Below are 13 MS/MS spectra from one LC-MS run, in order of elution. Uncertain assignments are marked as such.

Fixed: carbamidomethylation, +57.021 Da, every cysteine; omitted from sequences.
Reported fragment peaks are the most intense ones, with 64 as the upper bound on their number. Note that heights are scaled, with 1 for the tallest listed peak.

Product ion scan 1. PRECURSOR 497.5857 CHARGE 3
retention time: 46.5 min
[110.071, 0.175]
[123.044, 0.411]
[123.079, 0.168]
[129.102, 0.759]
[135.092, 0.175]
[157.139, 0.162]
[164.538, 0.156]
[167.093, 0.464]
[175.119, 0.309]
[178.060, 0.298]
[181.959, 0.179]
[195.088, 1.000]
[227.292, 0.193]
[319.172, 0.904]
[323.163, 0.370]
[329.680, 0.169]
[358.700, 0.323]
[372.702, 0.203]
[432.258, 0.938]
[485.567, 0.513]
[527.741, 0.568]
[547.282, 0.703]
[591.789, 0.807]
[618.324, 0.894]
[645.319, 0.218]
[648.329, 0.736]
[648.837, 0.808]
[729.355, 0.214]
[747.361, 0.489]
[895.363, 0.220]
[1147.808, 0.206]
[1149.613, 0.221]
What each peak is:
175.119	y(1) +R
319.172	y(3) +SG
432.258	y(4) +L
547.282	y(5) +D
618.324	y(6) +A
747.361	y(7) +E
645.319	b(6)
323.163	b(6) 2+
729.355	y(7)-H2O
Interpretation: TKKGDDVEADLSGR
ID confidence: 0.98
Lower-ranked matches: none close
Mods: none; Precursor mass error: -1.3 ppm; Cleavages seen: 7 of 13

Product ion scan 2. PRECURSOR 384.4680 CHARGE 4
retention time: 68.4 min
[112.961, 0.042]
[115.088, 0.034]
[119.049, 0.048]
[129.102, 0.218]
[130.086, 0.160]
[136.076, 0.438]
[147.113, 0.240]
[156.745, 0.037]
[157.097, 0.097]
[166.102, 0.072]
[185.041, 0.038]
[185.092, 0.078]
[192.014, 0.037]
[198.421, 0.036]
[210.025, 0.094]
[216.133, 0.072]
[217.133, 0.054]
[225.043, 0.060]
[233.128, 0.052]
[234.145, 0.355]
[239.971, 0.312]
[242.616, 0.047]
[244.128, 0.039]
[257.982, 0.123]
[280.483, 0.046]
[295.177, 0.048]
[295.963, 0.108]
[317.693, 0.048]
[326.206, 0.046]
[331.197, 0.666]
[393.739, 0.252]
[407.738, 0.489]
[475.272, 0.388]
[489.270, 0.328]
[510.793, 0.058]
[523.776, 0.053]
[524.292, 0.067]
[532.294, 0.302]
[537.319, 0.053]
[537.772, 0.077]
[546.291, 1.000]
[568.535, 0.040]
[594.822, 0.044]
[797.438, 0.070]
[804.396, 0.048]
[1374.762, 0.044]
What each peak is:
147.113	y(1) +K
234.145	y(2) +S
331.197	y(3) +P
166.102	y(3) 2+
326.206	b(5) 2+
407.738	b(6) 2+ +Y
489.270	b(7) 2+ +Y
546.291	b(8) 2+ +N
129.102	y(1)-H2O
130.086	y(1)-NH3
216.133	y(2)-H2O
157.097	y(3)-H2O 2+
317.693	b(5)-NH3 2+
797.438	b(6)-NH3
537.772	b(8)-NH3 2+
185.092	internal PS
136.076	Imm-Y
Interpretation: RQLRPYYNLPSK
ID confidence: 0.99
Lower-ranked matches: none close
Mods: none; Precursor mass error: +0.8 ppm; Cleavages seen: 7 of 11

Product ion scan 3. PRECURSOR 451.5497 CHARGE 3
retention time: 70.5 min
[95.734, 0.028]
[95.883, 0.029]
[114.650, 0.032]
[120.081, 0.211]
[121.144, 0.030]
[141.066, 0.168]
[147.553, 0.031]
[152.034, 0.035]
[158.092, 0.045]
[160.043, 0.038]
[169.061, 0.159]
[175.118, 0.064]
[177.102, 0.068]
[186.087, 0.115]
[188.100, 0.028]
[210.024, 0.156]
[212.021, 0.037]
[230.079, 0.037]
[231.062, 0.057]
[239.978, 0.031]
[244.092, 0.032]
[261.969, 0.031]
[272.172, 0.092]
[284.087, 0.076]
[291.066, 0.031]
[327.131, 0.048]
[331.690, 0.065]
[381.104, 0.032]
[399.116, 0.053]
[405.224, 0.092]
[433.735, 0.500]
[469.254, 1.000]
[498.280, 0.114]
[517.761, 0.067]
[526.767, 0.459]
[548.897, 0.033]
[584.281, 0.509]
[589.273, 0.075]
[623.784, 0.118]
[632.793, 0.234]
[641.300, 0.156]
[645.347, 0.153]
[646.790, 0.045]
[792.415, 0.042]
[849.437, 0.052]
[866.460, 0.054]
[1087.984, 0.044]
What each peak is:
175.118	y(1) +R
272.172	y(2) +P
331.690	y(5) 2+ +FSR
405.224	y(6) 2+ +F
866.460	y(7) +G
433.735	y(7) 2+
469.254	y(8) 2+ +A
526.767	y(9) 2+ +D
584.281	y(10) 2+ +D
641.300	y(11) 2+ +N
186.087	b(2) +AN
498.280	y(4)-NH3
645.347	y(5)-NH3
792.415	y(6)-NH3
849.437	y(7)-NH3
517.761	y(9)-H2O 2+
632.793	y(11)-NH3 2+
169.061	b(2)-NH3
284.087	b(3)-NH3
399.116	b(4)-NH3
158.092	a(2)
230.079	internal ND
231.062	internal DD
244.092	internal DAG
120.081	Imm-F
Interpretation: ANDDAGFFSRPR
ID confidence: 0.99
Lower-ranked matches: none close
Mods: none; Precursor mass error: +0.3 ppm; Cleavages seen: 9 of 11

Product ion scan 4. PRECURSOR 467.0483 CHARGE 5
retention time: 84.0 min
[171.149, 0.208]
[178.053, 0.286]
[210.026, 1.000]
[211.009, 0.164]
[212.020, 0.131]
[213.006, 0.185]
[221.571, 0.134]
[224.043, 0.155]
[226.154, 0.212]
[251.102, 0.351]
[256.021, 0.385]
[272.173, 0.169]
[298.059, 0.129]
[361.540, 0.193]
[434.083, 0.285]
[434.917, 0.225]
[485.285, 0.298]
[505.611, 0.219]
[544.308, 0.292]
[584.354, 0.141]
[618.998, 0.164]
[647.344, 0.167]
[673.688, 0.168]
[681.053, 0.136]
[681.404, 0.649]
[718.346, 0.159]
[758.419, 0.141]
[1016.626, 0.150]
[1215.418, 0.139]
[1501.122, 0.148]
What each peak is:
272.173	y(2) +PR
485.285	y(4) +NV
584.354	y(5) +V
681.404	y(6) +P
544.308	y(9) 2+ +FMK
434.917	y(11) 3+ +SK
505.611	y(13) 3+ +PD
618.998	y(16) 3+ +PKD
171.149	a(2)
Interpretation: VVDYPKDPDSKFMKPVNVPR
ID confidence: 0.90
Lower-ranked matches: none close
Mods: none; Precursor mass error: -1.8 ppm; Cleavages seen: 8 of 19

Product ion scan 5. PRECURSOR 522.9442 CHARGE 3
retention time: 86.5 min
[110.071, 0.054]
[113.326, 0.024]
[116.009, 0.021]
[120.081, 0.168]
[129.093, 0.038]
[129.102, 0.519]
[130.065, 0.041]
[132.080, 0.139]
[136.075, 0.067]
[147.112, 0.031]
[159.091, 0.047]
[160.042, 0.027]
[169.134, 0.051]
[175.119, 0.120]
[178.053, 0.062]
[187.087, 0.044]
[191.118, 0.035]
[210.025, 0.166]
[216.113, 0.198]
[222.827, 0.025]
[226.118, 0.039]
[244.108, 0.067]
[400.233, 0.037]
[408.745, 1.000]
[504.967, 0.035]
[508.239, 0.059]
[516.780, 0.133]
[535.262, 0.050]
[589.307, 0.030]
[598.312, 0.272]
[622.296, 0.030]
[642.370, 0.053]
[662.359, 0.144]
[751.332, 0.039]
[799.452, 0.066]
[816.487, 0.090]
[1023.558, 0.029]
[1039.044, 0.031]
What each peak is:
175.119	y(1) +R
816.487	y(6)
408.745	y(6) 2+
516.780	y(8) 2+ +TD
598.312	y(9) 2+ +Y
662.359	y(10) 2+ +K
244.108	b(2) +GW
535.262	b(4) +KY
751.332	b(6) +TD
799.452	y(6)-NH3
400.233	y(6)-NH3 2+
589.307	y(9)-H2O 2+
216.113	a(2)
226.118	internal PQ
508.239	internal KYTD
642.370	internal PQFIR
120.081	Imm-F
136.075	Imm-Y
159.091	Imm-W
Interpretation: GWKYTDPQFIRR
ID confidence: 0.90
Lower-ranked matches: none close
Mods: none; Precursor mass error: +0.3 ppm; Cleavages seen: 5 of 11; From protein: Putative ribosomal protein L13 (C3747_29g191, A0A2V2VUQ5)

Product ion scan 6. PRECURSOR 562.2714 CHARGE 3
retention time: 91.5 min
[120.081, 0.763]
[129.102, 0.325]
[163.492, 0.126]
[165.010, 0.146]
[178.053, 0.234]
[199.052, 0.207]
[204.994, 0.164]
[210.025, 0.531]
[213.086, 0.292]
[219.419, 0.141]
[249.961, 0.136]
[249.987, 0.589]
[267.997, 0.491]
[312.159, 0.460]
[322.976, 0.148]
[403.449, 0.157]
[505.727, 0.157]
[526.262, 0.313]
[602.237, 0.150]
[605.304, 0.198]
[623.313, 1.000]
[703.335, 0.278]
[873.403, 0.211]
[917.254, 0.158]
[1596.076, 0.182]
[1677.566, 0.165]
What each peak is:
526.262	y(4)
623.313	y(5) +P
312.159	y(5) 2+
703.335	b(7)
605.304	y(5)-H2O
120.081	Imm-F
Interpretation: MDIKSGAPDFPSTYR
ID confidence: 0.60
Lower-ranked matches: none close

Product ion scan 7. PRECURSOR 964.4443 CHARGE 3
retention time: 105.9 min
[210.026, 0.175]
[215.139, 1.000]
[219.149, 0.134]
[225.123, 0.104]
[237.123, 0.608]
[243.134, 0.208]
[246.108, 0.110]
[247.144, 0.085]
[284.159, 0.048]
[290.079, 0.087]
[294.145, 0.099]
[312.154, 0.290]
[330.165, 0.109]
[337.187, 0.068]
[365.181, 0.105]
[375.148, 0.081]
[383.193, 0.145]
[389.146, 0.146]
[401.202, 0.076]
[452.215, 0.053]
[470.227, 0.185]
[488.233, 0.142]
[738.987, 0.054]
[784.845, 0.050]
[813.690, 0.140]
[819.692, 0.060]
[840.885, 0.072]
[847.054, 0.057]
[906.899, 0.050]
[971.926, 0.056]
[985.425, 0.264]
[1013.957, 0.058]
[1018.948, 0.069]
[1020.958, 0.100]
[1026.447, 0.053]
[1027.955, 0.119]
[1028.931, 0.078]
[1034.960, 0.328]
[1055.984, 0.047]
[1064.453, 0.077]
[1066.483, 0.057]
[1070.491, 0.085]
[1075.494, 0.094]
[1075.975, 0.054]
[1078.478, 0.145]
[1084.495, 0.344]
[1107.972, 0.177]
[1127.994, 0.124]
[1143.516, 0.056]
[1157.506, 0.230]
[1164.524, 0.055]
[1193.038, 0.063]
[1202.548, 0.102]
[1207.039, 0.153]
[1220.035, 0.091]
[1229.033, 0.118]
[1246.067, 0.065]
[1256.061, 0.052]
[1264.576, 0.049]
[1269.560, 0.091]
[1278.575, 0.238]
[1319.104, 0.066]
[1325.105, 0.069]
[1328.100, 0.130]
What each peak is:
237.123	y(2) +FA
1202.548	y(22) 2+
1246.067	y(23) 2+ +S
1325.105	y(25) 2+ +SA
243.134	b(2) +EI
330.165	b(3) +S
401.202	b(4) +A
488.233	b(5) +S
1027.955	b(20) 2+
1084.495	b(21) 2+ +I
1164.524	b(22) 2+ +C
1229.033	b(23) 2+ +E
1278.575	b(24) 2+ +V
1328.100	b(25) 2+ +V
225.123	b(2)-H2O
312.154	b(3)-H2O
383.193	b(4)-H2O
470.227	b(5)-H2O
1018.948	b(20)-H2O 2+
1075.494	b(21)-H2O 2+
1075.975	b(21)-NH3 2+
1220.035	b(23)-H2O 2+
1269.560	b(24)-H2O 2+
1319.104	b(25)-H2O 2+
215.139	a(2)
219.149	internal VF-CO
246.108	internal SAS
247.144	internal VF
290.079	internal CE
389.146	internal CEV
Interpretation: EISASPSTGYKSAHDAEEGHICEVVFA
ID confidence: 0.90
Lower-ranked matches: none close
Mods: only the fixed ones; Precursor mass error: +1.1 ppm; Cleavages seen: 10 of 26

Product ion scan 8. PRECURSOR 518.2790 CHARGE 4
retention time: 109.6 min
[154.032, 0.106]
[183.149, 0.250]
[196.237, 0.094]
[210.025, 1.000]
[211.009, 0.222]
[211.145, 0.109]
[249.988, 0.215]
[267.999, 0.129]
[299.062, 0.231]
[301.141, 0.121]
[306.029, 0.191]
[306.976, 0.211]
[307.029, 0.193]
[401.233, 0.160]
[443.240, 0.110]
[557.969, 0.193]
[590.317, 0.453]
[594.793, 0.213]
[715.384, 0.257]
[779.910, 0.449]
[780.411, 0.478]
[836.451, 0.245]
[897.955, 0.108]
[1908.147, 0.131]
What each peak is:
401.233	y(6) 2+
594.793	y(9) 2+ +EEE
715.384	y(11) 2+ +IK
779.910	y(12) 2+ +E
836.451	y(13) 2+ +L
557.969	y(13) 3+
590.317	y(14) 3+ +P
780.411	y(12) 2+ 13C
Interpretation: GMLPLEIKEEELREVER
ID confidence: 0.90
Lower-ranked matches: none close
Mods: none; Precursor mass error: +2.0 ppm; Cleavages seen: 6 of 16

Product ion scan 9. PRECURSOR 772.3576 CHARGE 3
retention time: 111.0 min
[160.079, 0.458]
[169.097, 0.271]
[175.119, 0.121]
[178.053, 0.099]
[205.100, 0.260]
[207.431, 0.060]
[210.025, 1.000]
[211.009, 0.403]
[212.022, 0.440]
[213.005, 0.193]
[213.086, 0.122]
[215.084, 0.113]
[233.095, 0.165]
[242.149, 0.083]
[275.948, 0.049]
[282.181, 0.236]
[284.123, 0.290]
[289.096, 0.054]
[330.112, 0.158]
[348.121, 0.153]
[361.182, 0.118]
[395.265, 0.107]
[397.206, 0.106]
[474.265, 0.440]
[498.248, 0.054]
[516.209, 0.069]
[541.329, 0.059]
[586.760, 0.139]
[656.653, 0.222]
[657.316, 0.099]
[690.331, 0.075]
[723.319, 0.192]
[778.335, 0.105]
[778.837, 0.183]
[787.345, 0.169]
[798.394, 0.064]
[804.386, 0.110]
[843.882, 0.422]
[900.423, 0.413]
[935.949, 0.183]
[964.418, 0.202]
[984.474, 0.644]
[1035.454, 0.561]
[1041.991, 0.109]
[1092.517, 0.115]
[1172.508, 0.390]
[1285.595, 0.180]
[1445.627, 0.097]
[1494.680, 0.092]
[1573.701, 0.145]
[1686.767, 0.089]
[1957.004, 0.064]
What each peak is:
175.119	y(1) +R
361.182	y(3) +GE
474.265	y(4) +I
690.331	y(6) +TD
804.386	y(7) +N
964.418	y(8) +C
1035.454	y(9) +A
1172.508	y(10) +H
586.760	y(10) 2+
1285.595	y(11) +L
1445.627	y(12) +C
723.319	y(12) 2+
1573.701	y(13) +Q
787.345	y(13) 2+
1686.767	y(14) +L
843.882	y(14) 2+
900.423	y(15) 2+ +L
935.949	y(16) 2+ +A
984.474	y(17) 2+ +P
656.653	y(17) 3+
1041.991	y(18) 2+ +D
1092.517	y(19) 2+ +T
233.095	b(2) +MT
348.121	b(3) +D
516.209	b(5) +PA
778.335	y(13)-H2O 2+
778.837	y(13)-NH3 2+
215.084	b(2)-H2O
330.112	b(3)-H2O
205.100	a(2)
169.097	internal PA
213.086	internal DP
242.149	internal LQ
282.181	internal PAL
284.123	internal DPA
289.096	internal QC
395.265	internal PALL
397.206	internal DPAL
Interpretation: MTDPALLQCLHACNTDIGER
ID confidence: 0.99
Lower-ranked matches: none close
Mods: only the fixed ones; Precursor mass error: +0.2 ppm; Cleavages seen: 17 of 19

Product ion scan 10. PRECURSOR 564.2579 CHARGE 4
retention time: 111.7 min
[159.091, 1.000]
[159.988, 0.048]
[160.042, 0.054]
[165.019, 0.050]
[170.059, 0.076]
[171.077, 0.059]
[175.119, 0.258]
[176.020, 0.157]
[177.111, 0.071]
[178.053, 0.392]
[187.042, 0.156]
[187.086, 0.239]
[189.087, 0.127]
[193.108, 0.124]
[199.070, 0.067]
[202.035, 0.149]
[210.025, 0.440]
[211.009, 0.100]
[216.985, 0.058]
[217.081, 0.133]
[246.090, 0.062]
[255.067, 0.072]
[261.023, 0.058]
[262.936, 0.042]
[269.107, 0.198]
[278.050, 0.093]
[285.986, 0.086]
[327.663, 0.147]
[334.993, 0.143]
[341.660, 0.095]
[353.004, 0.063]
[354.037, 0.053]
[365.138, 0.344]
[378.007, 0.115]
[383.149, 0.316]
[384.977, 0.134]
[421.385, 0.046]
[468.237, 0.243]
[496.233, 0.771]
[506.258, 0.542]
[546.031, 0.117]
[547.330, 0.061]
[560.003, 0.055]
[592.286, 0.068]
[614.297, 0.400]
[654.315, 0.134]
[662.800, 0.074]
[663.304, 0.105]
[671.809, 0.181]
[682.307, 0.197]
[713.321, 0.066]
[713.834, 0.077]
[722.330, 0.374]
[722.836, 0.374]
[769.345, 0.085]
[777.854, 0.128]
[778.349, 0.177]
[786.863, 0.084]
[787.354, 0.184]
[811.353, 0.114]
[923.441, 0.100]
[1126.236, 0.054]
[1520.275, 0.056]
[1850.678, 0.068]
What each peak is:
175.119	y(1) +R
506.258	y(8) 2+
614.297	y(10) 2+ +TD
671.809	y(11) 2+ +D
722.330	y(12) 2+ +T
269.107	b(2) +HM
383.149	b(3) +N
496.233	b(4) +L
682.307	b(5) +W
341.660	b(5) 2+
811.353	b(6) +E
923.441	y(7)-NH3
662.800	y(11)-H2O 2+
713.321	y(12)-H2O 2+
777.854	y(13)-H2O 2+
365.138	b(3)-H2O
468.237	a(4)
654.315	a(5)
560.003	precursor-NH3 4+
189.087	internal TD-CO
199.070	internal TD-H2O
217.081	internal TD
246.090	internal MN
159.091	Imm-W
663.304	y(11)-H2O 2+ 13C
722.836	y(12) 2+ 13C
778.349	y(13)-H2O 2+ 13C
Interpretation: HMNLWETDTDASNNRFFR
ID confidence: 0.99
Lower-ranked matches: none close
Mods: none; Precursor mass error: +0.2 ppm; Cleavages seen: 9 of 17

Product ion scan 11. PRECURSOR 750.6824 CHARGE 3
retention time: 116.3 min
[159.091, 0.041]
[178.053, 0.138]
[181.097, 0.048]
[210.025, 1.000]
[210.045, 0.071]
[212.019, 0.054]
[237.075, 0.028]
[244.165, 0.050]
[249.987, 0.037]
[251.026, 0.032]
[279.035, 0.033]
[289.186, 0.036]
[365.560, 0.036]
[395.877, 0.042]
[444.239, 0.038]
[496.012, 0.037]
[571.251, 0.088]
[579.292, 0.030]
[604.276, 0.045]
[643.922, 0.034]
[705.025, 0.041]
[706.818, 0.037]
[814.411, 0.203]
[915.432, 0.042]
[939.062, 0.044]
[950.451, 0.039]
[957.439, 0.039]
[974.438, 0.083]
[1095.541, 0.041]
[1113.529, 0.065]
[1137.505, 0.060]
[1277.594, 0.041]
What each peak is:
244.165	y(2) +PK
444.239	y(4) +AE
604.276	y(5) +C
814.411	y(7) +PL
974.438	y(8) +C
1137.505	y(9) +Y
950.451	b(7)
1113.529	b(8) +Y
571.251	internal PLCAE
159.091	Imm-W
Interpretation: YLKTEEWYYCPLCAEPK
ID confidence: 0.90
Lower-ranked matches: none close
Mods: only the fixed ones; Precursor mass error: +3.6 ppm; Cleavages seen: 7 of 16; From protein: Uncharacterized protein (Tc00.1047053506559.314, Q4E598)

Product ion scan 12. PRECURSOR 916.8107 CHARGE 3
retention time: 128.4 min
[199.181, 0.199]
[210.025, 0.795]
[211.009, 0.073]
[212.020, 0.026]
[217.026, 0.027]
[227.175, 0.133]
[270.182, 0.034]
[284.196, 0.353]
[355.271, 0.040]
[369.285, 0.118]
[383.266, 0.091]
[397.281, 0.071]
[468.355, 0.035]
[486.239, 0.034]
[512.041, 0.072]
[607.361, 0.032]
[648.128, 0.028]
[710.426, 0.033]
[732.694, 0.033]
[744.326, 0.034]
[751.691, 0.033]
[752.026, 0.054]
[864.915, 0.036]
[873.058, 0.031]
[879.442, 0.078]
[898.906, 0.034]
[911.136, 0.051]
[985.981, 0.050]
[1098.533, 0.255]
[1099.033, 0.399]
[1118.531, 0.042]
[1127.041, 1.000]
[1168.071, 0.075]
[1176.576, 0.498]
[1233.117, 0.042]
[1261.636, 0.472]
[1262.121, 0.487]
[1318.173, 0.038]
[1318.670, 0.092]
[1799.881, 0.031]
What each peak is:
486.239	y(4)
744.326	y(6) +EE
1098.533	y(18) 2+
1127.041	y(19) 2+ +G
1176.576	y(20) 2+ +V
1233.117	y(21) 2+ +L
1261.636	y(22) 2+ +G
1318.173	y(23) 2+ +L
227.175	b(2) +IL
284.196	b(3) +G
397.281	b(4) +L
1118.531	y(19)-NH3 2+
1168.071	y(20)-NH3 2+
199.181	a(2)
369.285	a(4)
911.136	precursor-NH3 3+
270.182	internal GLV
383.266	internal LGLV
1099.033	y(18) 2+ 13C
1318.670	y(23) 2+ 13C
Interpretation: ILGLVGPELEALREEEKQEESSHR
ID confidence: 0.90
Lower-ranked matches: none close
Mods: none; Precursor mass error: +0.5 ppm; Cleavages seen: 8 of 23

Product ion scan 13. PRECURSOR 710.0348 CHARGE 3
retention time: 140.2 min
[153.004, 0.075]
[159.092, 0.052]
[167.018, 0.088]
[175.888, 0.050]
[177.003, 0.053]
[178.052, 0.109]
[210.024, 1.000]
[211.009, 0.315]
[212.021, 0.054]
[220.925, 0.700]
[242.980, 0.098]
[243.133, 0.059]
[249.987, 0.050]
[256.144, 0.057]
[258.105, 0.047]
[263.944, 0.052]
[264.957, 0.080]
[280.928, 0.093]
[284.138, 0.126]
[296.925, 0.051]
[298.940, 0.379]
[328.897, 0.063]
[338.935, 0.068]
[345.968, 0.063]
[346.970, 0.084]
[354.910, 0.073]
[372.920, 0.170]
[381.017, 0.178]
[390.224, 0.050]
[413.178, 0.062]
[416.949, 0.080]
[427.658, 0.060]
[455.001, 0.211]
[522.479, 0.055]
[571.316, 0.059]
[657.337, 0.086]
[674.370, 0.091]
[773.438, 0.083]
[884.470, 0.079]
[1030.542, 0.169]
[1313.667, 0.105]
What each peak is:
674.370	y(6)
773.438	y(7) +V
1030.542	y(9) +EQ
1313.667	y(11) +PW
657.337	y(11) 2+
243.133	b(2) +LE
884.470	y(8)-NH3
159.092	Imm-W
Interpretation: LEQLSPFPWEQVADVLEK
ID confidence: 0.90
Lower-ranked matches: none close
Mods: none; Precursor mass error: -2.9 ppm; Cleavages seen: 5 of 17

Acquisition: The study covers Leishmania tarentolae and Trypanosoma cruzi cruzi. The sample was digested using trypsin. The experiment used Q Exactive as its mass spectrometer.